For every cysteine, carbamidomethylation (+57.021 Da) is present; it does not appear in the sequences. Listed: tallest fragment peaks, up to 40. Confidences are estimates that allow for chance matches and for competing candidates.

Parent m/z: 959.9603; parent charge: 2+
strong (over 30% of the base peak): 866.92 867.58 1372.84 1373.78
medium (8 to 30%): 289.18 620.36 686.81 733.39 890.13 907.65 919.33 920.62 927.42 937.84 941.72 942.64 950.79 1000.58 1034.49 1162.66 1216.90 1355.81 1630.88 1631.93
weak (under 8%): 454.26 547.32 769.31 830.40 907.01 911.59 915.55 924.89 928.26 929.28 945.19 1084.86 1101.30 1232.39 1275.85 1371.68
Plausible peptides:
1. ADFNVPLKDGEITN(+0.98)DNR [90%]
PTMs: deamidation on N14
Theoretical neutral mass: 1917.9068 Da
Precursor error: -0.4 ppm
Intensity explained: 63%
Cleavages seen: 9 of 16
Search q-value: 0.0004
Species: Staphylococcus aureus
Observed mass: 1917.906 Da
Fragment ions: 1372.84 = y12; 1373.78 = y12 isotope; 866.92 = y15++; 919.33 = y8; 1034.49 = y9; 686.81 = y12++; 1630.88 = b15; 1162.66 = y10; 1000.58 = b9; 733.39 = y6; 950.79 = precursor-H2O++; 1631.93 = b15 isotope; 289.18 = y2; 620.36 = y5; 547.32 = b5; 915.55 = y16-H2O++; 1275.85 = y11

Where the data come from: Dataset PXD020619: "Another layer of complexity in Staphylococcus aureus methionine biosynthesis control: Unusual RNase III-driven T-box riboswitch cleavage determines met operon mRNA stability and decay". The material is from Staphylococcus aureus subsp. aureus str. Newman. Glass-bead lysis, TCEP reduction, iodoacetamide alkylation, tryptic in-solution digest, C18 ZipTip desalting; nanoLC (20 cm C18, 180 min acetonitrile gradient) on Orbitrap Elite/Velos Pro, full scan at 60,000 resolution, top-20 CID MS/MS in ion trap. Recorded for this sample: strain: Newman; material: cells; medium: chemically defined medium without methionine; treatment: methionine addition after methionine deprivation; dose: 10 mM methionine; time: 60 min after methionine addition; method: Orbitrap Elite, label-free. Peptides were generated by digestion with trypsin. These are CID spectra. The fragment scans are low resolution (about ±0.5 m/z).